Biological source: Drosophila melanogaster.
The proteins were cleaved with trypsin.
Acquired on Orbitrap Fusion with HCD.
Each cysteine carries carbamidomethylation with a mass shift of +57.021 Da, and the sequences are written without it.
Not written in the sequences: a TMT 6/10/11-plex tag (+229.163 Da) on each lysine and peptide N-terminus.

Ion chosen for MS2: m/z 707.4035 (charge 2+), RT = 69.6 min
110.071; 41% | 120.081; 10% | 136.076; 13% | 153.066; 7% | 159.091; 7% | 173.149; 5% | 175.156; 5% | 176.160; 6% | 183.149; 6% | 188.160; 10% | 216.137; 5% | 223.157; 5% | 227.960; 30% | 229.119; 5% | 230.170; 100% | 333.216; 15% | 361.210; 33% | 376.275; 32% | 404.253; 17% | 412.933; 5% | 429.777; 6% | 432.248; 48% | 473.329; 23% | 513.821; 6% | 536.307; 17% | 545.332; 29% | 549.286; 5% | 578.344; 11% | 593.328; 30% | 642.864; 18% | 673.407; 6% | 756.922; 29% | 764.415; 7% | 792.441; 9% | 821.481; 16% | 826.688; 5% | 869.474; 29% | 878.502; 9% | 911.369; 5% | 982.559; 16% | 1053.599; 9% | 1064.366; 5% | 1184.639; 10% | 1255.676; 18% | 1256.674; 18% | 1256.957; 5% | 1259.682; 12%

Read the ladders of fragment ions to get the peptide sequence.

The precursor m/z of 707.4035 at charge 2+ translates to a neutral mass of 1412.792 Da.

y-ion ladder, read starting at the C-terminus, from H2O plus a proton (19.018):
y1 376.275: +357.257 = K(+229.16)
y2 536.307: +160.032 = C(+57.02)
y3 593.328: +57.021 = G
y5 869.474: +276.146 = perhaps L/I + Y (order unknown)
y6 982.559: +113.085 = L/I
y7 1053.599: +71.040 = A
Final y -> MH+: 360.20 = M with the terminal +229.16

b ions: N-terminus first, starting mass one proton (1.007):
b1 361.210: +360.203 = M with the terminal +229.16
b2 432.248: +71.038 = A
b3 545.332: +113.084 = L/I
b5 821.481: +276.149 = perhaps L/I + Y (order unknown)
b6 878.502: +57.021 = G
The gap from the last b ion to the whole peptide (MH+, less water) is 517.29, which corresponds to perhaps C(+57.02) + K(+229.16) (order unknown)

So far the sequence reads MAL{276.149}GCK, with masses in place of the unread parts. I and L are not distinguished.

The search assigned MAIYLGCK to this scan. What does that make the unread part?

YL weighs 276.147, for the gap of 276.149.
Whole peptide: calculated 1412.793 Da, measured 1412.792.

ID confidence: 99%
Peaks accounted for: 230.170 is cleaved tag; 432.248 is b2; 361.210 is b1; 376.275 is y1; 593.328 is y3; 545.332 is b3; 869.474 is y5; 536.307 is y2; 404.253 is a2; 982.559 is y6; 821.481 is b5; 333.216 is a1; 136.076 is imm Y; 1053.599 is y7; 878.502 is b6